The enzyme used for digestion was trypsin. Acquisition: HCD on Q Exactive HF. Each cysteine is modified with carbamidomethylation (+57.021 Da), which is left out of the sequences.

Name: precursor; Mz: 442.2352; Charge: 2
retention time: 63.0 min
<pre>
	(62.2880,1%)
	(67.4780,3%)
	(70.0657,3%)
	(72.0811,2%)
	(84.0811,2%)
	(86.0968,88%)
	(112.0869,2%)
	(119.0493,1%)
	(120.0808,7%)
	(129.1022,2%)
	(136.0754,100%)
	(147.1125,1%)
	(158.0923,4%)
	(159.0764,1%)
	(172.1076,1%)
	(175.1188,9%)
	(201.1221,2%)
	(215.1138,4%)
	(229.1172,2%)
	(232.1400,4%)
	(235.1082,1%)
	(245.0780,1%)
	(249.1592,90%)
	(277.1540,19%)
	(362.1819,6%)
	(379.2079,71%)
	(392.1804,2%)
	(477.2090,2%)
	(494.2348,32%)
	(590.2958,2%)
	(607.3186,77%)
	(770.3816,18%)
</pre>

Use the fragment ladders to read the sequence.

The neutral mass calculated from the precursor m/z 442.2352 and charge 2+ is 882.456 Da.

Take water plus a proton (19.018) as the start and read the y series from the C-terminus:
y1 175.1188: +156.1010 = R
y2 232.1400: +57.0212 = G
y3 379.2079: +147.0679 = F
y4 494.2348: +115.0269 = D
y5 607.3186: +113.0838 = L/I
y6 770.3816: +163.0630 = Y
Remainder from the last y ion to MH+: 113.08 = L/I

The matched peptide is LYLDFGR, calculated mass 882.460 Da. Caveat: nothing in these steps tells L from I.

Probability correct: 0.99
Peaks accounted for: imm. Y 136.0754 | a2 249.1592 | imm. L/I 86.0968 | y5 607.3186 | y3 379.2079 | y4 494.2348 | b2 277.1540 | y6 770.3816 | y1 175.1188 | imm. F 120.0808 | y3-NH3 362.1819 | y2-NH3 215.1138 | y2 232.1400 | y1-NH3 158.0923 | y5-NH3 590.2958 | internal-LD 229.1172 | y4-NH3 477.2090 | internal-YLD 392.1804 | imm. R-NH3 112.0869 | internal-LD-CO 201.1221